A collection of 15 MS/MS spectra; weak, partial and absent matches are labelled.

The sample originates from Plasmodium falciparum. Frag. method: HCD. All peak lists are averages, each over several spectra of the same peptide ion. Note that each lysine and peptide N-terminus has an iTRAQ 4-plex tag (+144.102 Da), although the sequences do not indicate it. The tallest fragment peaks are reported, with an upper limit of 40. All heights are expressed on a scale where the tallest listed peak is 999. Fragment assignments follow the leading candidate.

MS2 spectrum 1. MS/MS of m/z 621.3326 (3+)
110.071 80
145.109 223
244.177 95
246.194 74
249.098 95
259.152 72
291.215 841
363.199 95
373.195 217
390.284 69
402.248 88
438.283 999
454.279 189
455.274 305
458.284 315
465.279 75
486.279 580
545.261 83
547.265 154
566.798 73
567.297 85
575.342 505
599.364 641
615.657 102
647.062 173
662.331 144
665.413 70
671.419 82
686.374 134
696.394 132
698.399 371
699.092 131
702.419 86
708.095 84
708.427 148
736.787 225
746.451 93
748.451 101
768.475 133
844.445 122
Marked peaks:
mz,ion
110.071,imm H
145.109,cleaved tag
259.152,b1
291.215,y1
373.195,b2
438.283,y2
458.284,a3
486.279,b3
566.798,y8^2
567.297,y8^2 isotope
575.342,y3
599.364,b4
615.657,precursor-17^3
686.374,y4-18
844.445,b6
Interpretation: NNIIMNNSLEHFK
Confidence: firm, 99%
Elemental formula: C76[13C]6H132N22[15N]2O23S

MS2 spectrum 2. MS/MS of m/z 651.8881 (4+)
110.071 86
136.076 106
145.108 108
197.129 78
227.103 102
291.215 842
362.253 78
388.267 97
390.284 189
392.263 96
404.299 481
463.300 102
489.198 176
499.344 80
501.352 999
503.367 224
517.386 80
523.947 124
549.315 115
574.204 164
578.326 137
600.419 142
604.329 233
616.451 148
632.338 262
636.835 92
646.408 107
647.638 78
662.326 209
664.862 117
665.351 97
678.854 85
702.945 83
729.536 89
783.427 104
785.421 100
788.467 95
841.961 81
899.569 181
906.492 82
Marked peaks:
mz,ion
145.108,cleaved tag
291.215,y1
392.263,y2
632.338,b5
647.638,precursor-17^4
702.945,y8^2
Interpretation: TALSDIEVNLEEIKKPTK
Confidence: tentative, 60%

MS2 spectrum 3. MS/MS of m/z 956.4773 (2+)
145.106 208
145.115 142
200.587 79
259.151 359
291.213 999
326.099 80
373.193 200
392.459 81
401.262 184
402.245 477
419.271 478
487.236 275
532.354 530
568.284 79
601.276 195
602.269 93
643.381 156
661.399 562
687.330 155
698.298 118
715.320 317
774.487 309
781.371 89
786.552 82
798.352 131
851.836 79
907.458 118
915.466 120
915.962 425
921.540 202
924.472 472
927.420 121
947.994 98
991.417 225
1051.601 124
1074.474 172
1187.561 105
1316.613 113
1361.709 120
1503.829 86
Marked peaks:
mz,ion
145.106,cleaved tag
259.151,b1
291.213,y1
373.193,b2
401.262,y2-18
402.245,y2-17
419.271,y2
487.236,b3
532.354,y3
601.276,b4
643.381,y4-18
661.399,y4
687.330,a5
698.298,b5-17
715.320,b5
774.487,y5
798.352,b6-64
921.540,y6
924.472,precursor-64^2
1074.474,b8-64
1187.561,b9-64
1361.709,y10-64
Interpretation: NNNNNM(ox)EFIEIQK
Confidence: firm, 99%
Elemental formula: C75[13C]6H130N22[15N]2O27S

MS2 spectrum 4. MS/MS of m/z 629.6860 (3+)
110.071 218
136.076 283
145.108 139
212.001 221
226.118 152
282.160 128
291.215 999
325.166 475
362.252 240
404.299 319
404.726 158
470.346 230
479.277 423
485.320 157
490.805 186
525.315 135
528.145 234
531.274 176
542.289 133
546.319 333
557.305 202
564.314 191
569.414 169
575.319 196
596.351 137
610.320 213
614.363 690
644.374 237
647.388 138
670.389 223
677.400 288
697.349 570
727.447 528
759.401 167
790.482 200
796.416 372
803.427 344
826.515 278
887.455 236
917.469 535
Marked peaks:
mz,ion
110.071,imm H
145.108,cleaved tag
291.215,y1
479.277,y3
485.320,b3
531.274,y8^2
546.319,b8^2
596.351,b4-18
610.320,y4
614.363,b4
697.349,y5
727.447,b5
796.416,y6
826.515,b6
Interpretation: NIIELVHQVSMGMK
Confidence: firm, 99%
Elemental formula: C77[13C]6H143N21[15N]2O22S2

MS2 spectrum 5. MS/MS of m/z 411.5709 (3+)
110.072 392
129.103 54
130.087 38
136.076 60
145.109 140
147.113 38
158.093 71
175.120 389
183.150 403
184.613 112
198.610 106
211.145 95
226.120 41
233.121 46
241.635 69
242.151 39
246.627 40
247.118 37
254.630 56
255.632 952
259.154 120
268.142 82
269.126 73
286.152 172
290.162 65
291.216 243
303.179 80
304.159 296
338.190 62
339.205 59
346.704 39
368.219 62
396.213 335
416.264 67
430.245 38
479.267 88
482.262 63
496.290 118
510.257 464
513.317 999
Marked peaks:
mz,ion
110.072,imm H
145.109,cleaved tag
158.093,y1-17
175.120,y1
183.150,internal PI-28
198.610,b2^2
211.145,internal PI
242.151,internal IQ
246.627,b3-18^2
247.118,b3-17^2
255.632,b3^2
259.154,b1
286.152,y2-17
303.179,y2
304.159,b4^2
339.205,internal PIQ
368.219,a2
396.213,b2
416.264,y3
479.267,y8-17^2
482.262,a3
496.290,y4-17
510.257,b3
513.317,y4
Interpretation: NHNPIPIQR
Confidence: firm, 99%
Elemental formula: C51[13C]3H89N18[15N]O14

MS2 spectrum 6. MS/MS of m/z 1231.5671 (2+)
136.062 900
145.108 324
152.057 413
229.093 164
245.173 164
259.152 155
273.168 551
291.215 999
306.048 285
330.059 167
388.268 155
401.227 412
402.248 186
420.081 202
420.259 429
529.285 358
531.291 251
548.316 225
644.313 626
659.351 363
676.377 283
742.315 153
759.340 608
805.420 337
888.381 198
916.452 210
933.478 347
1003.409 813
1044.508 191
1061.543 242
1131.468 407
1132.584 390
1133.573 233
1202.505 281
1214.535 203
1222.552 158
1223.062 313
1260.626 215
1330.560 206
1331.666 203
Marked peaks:
mz,ion
145.108,cleaved tag
245.173,a1
273.168,b1
291.215,y1
401.227,b2
402.248,y2-18
420.259,y2
529.285,b3
531.291,y3-17
548.316,y3
644.313,b4
659.351,y4-17
676.377,y4
742.315,b5-17
759.340,b5
805.420,y5
888.381,b6
916.452,y6-17
933.478,y6
1003.409,b7
1044.508,y7-17
1061.543,y7
1131.468,b8
1202.505,b9
1222.552,precursor-18^2
1223.062,precursor-17^2
1260.626,y9
1330.560,b10
1331.666,y10
Interpretation: QQQDDEDQAQAQQEQQEK
Confidence: firm, 99%
Elemental formula: C92[13C]6H156N30[15N]2O42

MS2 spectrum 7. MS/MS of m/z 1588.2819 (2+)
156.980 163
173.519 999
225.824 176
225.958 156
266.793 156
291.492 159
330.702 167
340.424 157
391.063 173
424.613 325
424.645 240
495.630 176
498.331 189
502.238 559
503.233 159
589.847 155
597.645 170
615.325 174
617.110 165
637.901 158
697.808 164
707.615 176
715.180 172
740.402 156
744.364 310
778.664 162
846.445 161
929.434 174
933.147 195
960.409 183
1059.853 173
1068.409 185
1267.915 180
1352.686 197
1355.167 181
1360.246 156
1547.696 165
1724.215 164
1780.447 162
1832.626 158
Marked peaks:
mz,ion
502.238,b3
503.233,b3 isotope
615.325,b4
744.364,b5
929.434,b7
Interpretation: QNDLEANVQFQQYLADLHEAETWIR
Confidence: tentative, 60%

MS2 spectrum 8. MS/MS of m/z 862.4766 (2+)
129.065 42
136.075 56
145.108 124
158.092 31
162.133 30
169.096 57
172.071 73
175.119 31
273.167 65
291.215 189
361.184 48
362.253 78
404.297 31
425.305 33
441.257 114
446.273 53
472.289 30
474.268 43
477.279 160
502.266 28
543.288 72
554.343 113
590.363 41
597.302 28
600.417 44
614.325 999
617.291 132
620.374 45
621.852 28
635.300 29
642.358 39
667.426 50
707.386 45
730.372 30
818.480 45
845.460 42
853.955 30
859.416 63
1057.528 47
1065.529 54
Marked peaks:
mz,ion
145.108,cleaved tag
158.092,y1-17
169.096,internal PA
175.119,y1
273.167,b1
441.257,b3
554.343,b4
597.302,y5-17
614.325,y5
642.358,y11^2
667.426,b5
853.955,precursor-17^2
1057.528,y9
Interpretation: QPAIISQLDPVNER
Confidence: good, 90%
Elemental formula: C72[13C]3H126N21[15N]O24

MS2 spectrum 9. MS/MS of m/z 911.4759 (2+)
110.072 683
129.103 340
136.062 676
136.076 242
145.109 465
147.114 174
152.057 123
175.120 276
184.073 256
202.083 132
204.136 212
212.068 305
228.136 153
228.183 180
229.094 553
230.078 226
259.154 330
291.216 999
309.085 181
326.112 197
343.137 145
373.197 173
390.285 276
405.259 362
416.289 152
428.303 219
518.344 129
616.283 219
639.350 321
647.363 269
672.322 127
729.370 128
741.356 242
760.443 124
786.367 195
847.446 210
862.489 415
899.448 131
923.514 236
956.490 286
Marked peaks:
mz,ion
136.076,imm Y
145.109,cleaved tag
259.154,b1
291.216,y1
343.137,internal NNN
373.197,b2
647.363,y4
672.322,b5
760.443,y5
786.367,b6
899.448,b7
923.514,y6
Interpretation: NNANNNLYINNQK
Confidence: firm, 99%
Elemental formula: C71[13C]6H124N24[15N]2O25

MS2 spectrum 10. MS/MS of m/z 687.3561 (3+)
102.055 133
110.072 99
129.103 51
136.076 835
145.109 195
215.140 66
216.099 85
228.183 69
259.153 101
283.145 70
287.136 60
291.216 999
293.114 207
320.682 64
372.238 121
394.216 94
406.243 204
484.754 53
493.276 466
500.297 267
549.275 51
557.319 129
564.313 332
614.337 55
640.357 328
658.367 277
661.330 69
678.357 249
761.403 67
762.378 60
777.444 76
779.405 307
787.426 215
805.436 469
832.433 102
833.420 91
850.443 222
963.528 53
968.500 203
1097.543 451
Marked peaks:
mz,ion
102.055,imm E
136.076,imm Y
145.109,cleaved tag
216.099,internal TN
259.153,b1
287.136,internal QGT
291.216,y1
293.114,internal YE
372.238,b2
406.243,y2
493.276,y3
500.297,b3
557.319,b4
564.313,y4
640.357,b5-18
658.367,b5
661.330,y5-17
678.357,y5
762.378,y6-17
777.444,a6
779.405,y6
787.426,b6-18
805.436,b6
832.433,y7-18
833.420,y7-17
850.443,y7
963.528,y8
968.500,b7
1097.543,b8
Interpretation: NLQGTFYEIATNASDK
Confidence: firm, 99%
Elemental formula: C85[13C]6H142N22[15N]2O30

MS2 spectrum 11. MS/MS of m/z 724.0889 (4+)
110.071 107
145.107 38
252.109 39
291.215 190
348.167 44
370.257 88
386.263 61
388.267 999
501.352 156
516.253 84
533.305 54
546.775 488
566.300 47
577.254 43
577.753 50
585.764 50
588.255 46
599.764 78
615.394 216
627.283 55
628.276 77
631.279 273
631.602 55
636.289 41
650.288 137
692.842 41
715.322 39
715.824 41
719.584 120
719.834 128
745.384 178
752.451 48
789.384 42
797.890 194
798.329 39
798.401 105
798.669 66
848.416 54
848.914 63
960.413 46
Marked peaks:
mz,ion
110.071,imm H
145.107,cleaved tag
252.109,internal NH
291.215,y1
370.257,y2-18
388.267,y2
501.352,y3
516.253,b3
566.300,y8^2
588.255,b14^3
599.764,b9^2
615.394,y4
627.283,y20^4
631.279,b4
650.288,b10^2
719.584,precursor-18^4
719.834,precursor-17^4
752.451,y5
789.384,y12-17^2
797.890,y12^2
798.329,b19^3
798.401,y12^2 isotope
798.669,b19^3 isotope
848.416,y13^2
848.914,y13^2 isotope
960.413,b7
Interpretation: NEQDTNNTHTPNHDEYSHNLPK
Confidence: firm, 99%
Elemental formula: C115[13C]6H181N37[15N]2O44

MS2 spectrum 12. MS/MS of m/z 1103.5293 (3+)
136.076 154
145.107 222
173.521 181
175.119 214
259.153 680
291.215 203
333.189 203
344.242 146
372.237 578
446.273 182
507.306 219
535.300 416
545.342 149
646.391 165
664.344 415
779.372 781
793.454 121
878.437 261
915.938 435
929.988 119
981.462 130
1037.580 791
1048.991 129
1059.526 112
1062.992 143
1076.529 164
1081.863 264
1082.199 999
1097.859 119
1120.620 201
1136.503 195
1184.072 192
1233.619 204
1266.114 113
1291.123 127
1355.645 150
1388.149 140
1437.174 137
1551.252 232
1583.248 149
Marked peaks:
mz,ion
136.076,imm Y
145.107,cleaved tag
175.119,y1
259.153,b1
333.189,y3
344.242,a2
372.237,b2
446.273,y4
507.306,a3
535.300,b3
545.342,y5
646.391,y6
664.344,b4
779.372,b5
793.454,y7
878.437,b6
915.938,b13^2
981.462,b14^2
1037.580,y9
1062.992,b15^2
1082.199,precursor-64^3
1097.859,precursor-17^3
1120.620,y10-64
1136.503,b16^2
Interpretation: NLYEDVYSEEKGDMYM(ox)PFFTVLGTR
Confidence: good, 95%
Other candidates: NLYEDVYSEEKGDM(ox)YMPFFTVLGTR (speculative, 5%)
Elemental formula: C144[13C]6H222N32[15N]2O46S2
Source protein: Glideosome-associated protein 50 (GAP50, Q8I2X3)

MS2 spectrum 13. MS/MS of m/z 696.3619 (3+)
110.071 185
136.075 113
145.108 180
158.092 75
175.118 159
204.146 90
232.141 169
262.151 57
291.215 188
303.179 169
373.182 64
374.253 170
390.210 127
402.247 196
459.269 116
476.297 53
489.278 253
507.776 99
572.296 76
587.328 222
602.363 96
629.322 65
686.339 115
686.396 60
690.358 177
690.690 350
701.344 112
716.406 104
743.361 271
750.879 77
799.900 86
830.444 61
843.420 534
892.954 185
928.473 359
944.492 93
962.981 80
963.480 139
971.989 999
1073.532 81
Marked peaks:
mz,ion
145.108,cleaved tag
158.092,y1-17
175.118,y1
204.146,a1
232.141,b1
262.151,y2
303.179,b2
373.182,y3-17
374.253,a3
390.210,y3
402.247,b3
459.269,b4
489.278,y4
507.776,b9^2
572.296,b10^2
587.328,b5
602.363,y5
629.322,b11^2
686.339,b12^2
686.396,b6
690.358,precursor-18^3
690.690,precursor-17^3
701.344,y12^2
716.406,y6
743.361,b13^2
750.879,y13^2
799.900,b14^2
830.444,y7
843.420,y15^2
892.954,y16^2
928.473,y17^2
944.492,y8
1073.532,y9
Interpretation: SAVGQVGRDENNNIVQSR
Confidence: firm, 99%
Elemental formula: C81[13C]3H143N30[15N]O31

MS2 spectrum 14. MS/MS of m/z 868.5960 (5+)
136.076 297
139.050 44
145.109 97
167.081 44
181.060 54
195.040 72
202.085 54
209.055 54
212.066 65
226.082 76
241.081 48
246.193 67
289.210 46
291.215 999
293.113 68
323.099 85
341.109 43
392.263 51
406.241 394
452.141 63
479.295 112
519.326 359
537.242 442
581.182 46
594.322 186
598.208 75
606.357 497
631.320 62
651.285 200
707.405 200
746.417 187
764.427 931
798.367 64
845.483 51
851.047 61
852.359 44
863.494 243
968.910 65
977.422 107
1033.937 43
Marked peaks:
mz,ion
136.076,imm Y
145.109,cleaved tag
202.085,internal NS
291.215,y1
293.113,internal YE
406.241,y2
519.326,y3
537.242,b3
606.357,y4
631.320,internal KEND
651.285,b4
707.405,y5
746.417,y6-18
764.427,y6
798.367,b11^2
845.483,y7-18
852.359,b6
863.494,y7
968.910,b14-17^2
977.422,b14^2
Interpretation: NYDNSNNNNEKENDEGPSNIFYEENNEVGTSLDK
Confidence: good, 90%
Elemental formula: C172[13C]9H272N49[15N]3O72

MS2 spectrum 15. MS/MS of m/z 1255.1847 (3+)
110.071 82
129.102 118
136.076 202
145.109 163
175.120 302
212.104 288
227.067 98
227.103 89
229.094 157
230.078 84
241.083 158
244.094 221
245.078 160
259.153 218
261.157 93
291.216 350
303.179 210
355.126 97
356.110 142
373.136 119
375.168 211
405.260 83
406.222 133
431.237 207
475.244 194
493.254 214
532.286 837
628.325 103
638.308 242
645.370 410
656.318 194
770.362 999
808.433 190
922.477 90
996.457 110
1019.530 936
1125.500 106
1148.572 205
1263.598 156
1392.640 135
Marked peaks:
mz,ion
136.076,imm Y
145.109,cleaved tag
175.120,y1
212.104,internal NP
227.067,internal ED-18
227.103,internal PE
244.094,internal DQ
245.078,internal ED
259.153,b1
303.179,y2
355.126,internal EDQ-18
373.136,internal EDQ
375.168,internal YNP
406.222,b2
431.237,y3
475.244,b3-18
493.254,b3
532.286,y4
628.325,a4
638.308,b4-18
645.370,y5
656.318,b4
770.362,b5
808.433,y6
922.477,y7
996.457,b7
1019.530,y8
1125.500,b8
1148.572,y9
1263.598,y10
1392.640,y11
Interpretation: NFSYNPEEEEDEDQEDQEEDEPNYITQQR
Confidence: firm, 99%
Elemental formula: C153[13C]3H223N40[15N]O68